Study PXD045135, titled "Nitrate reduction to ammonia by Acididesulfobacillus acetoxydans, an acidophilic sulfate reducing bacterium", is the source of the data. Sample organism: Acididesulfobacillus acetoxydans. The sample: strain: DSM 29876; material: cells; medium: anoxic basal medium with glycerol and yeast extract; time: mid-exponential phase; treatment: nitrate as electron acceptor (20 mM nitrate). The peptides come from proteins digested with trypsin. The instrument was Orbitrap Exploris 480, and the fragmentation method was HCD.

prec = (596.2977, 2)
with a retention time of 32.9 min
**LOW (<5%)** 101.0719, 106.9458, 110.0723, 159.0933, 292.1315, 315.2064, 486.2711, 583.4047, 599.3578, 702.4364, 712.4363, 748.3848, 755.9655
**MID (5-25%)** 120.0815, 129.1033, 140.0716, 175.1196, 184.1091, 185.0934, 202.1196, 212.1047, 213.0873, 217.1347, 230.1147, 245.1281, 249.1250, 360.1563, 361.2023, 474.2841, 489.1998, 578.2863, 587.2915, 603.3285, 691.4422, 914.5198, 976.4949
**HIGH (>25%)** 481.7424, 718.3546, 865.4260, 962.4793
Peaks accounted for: 175.1196 is y1+ +R; 361.2023 is y2+ +W; 474.2841 is y3+ +I; 603.3285 is y4+ +E; 718.3546 is y5+ +D; 865.4260 is y6+ +F; 962.4793 is y7+ +P; 481.7424 is y7++; 230.1147 is b2+ +QT; 212.1047 is b2-H2O+; 213.0873 is b2-NH3+; 101.0719 is a1+; 202.1196 is a2+; 587.2915 is parent-H2O++; 217.1347 is internal PF-CO; 245.1281 is internal PF; 360.1563 is internal PFD; 489.1998 is internal PFDE; 120.0815 is F immonium; 159.0933 is W immonium
Top candidate: QTPFDEIWR
Est. probability: 0.99
Next best: none close
Modifications: none; Calculated monoisotopic mass: 1190.5720 Da; Bond coverage: 7 of 8; Source protein: Coenzyme PQQ synthesis protein E (DEACI_2421, A0A8S0VXB5); Protein's organism: Acididesulfobacillus acetoxydans
Likely co-fragmented peptide: FFRPAEVEVLLGNPAK [z=3] - 315.2064 is y3+; 486.2711 is y5+; 599.3578 is y6+; 712.4363 is y7+; 748.3848 is b6+; 976.4949 is b8+